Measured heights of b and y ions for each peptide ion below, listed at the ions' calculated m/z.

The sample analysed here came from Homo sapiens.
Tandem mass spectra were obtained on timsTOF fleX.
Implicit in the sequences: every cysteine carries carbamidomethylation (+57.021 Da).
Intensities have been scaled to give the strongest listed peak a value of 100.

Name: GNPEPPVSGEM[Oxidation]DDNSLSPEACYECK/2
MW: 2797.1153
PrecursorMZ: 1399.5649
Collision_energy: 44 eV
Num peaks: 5
495.220 77 b5
599.249 12 y4
835.394 100 b9
1056.412 14 y8
1143.445 53 y9

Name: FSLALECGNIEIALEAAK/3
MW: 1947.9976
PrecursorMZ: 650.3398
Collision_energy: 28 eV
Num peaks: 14
348.192 56 b3
419.229 61 b4
531.314 40 y5
532.313 25 b5
602.351 100 y6
661.356 19 b6
715.435 43 y7
765.895 60 y14 2+
821.386 43 b7
844.477 13 y8
878.408 49 b8
901.472 66 y17 2+
992.451 40 b9
1234.577 47 b11

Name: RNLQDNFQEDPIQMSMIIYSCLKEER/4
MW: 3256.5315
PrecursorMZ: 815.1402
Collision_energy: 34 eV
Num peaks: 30
371.186 91 b6 2+
444.720 61 b7 2+
461.227 46 y7 2+
508.749 54 b8 2+
512.294 26 b4
561.299 25 y4
573.270 100 b9 2+
599.300 47 y9 2+
627.321 51 b5
630.784 7 b10 2+
679.310 17 b11 2+
741.364 17 b6
764.879 35 y12 2+
830.399 42 y13 2+
834.414 33 y6
888.432 38 b7
894.428 50 y14 2+
921.446 7 y7
950.970 21 y15 2+
974.438 46 b16 2+
999.496 39 y16 2+
1016.491 49 b8
1057.010 43 y17 2+
1084.509 17 y8
1121.531 74 y18 2+
1145.533 20 b9
1185.561 67 y19 2+
1197.593 39 y9
1260.560 13 b10
1316.116 8 y21 2+

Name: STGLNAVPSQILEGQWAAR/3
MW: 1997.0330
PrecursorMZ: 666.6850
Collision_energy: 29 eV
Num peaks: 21
317.193 18 y3
409.201 87 y7 2+
465.743 100 y8 2+
473.235 75 b5
503.272 39 y4
522.285 32 y9 2+
544.273 24 b6
631.331 43 y5
643.341 84 b7
678.357 85 y12 2+
688.353 65 y6
727.891 38 y13 2+
740.394 52 b8
817.395 78 y7
905.484 65 y17 2+
930.479 41 y8
955.484 42 b10
1043.563 31 y9
1068.568 55 b11
1258.654 35 y11
1355.707 19 y12

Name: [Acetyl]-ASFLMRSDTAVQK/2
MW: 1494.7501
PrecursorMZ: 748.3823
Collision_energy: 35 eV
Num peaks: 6
546.325 5 y5
748.381 57 b6
748.384 100 y7
904.485 21 y8
1035.525 10 y9
1148.609 10 y10

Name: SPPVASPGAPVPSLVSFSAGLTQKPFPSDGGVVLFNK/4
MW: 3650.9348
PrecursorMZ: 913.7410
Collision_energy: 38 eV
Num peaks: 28
381.213 37 b4
408.224 15 y3
452.250 34 b5
521.308 48 y4
539.282 50 b6
620.377 7 y5
693.357 39 b8
764.394 100 b9
776.466 15 y7
816.941 26 y15 2+
833.488 20 y8
861.446 39 b10
867.465 15 y16 2+
924.007 43 y17 2+
952.517 36 y18 2+
960.515 43 b11
988.036 97 y19 2+
1035.547 36 y10
1105.086 50 y21 2+
1132.600 37 y11
1144.600 20 b13
1148.602 99 y22 2+
1198.136 39 y23 2+
1257.684 36 b14
1298.194 23 y25 2+
1346.721 39 y26 2+
1356.752 7 b15
1376.721 8 y13